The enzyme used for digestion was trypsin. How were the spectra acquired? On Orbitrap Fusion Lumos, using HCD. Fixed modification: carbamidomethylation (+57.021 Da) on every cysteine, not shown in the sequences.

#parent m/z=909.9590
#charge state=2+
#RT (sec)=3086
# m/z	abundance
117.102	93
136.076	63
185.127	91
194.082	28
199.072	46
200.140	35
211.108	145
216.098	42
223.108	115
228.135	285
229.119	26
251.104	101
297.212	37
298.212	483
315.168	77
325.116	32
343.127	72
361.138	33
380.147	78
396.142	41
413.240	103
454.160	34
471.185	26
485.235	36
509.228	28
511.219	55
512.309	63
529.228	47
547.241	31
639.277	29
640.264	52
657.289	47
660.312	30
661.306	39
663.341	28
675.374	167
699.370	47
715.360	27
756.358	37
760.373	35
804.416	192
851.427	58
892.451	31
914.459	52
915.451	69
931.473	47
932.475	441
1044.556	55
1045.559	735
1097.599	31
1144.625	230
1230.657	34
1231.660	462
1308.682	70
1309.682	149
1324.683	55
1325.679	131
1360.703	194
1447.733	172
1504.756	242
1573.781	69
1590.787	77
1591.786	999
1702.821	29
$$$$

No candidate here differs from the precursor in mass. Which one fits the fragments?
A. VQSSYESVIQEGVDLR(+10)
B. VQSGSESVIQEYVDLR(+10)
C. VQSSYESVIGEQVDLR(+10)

Candidate B. b and y ions matched in the spectrum: 8 for A, 16 for B and 8 for C.

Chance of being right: 99%
Annotated peaks:
ion	m/z
y(1)	185.127
y(2)	298.212
y(3)	413.240
y(4)	512.309
y(5)	675.374
y(6)	804.416
y(7)	932.475
y(8)	1045.559
y(9)	1144.625
y(10)	1231.660
y(11)	1360.703
y(12)	1447.733
y(13)	1504.756
y(14)	1591.786
b(2)	228.135
b(3)	315.168
y(7)-H2O	914.459
y(7)-NH3	915.451
y(12)-H2O^2+	715.360
y(14)-H2O	1573.781
y(15)-NH3	1702.821
y(15)-H2O^2+	851.427
b(2)-NH3	211.108
b(7)-H2O	657.289
b(8)-H2O	756.358
a(2)	200.140
internal QS	216.098
internal DL	229.119
internal SGSE	361.138
immonium Y	136.076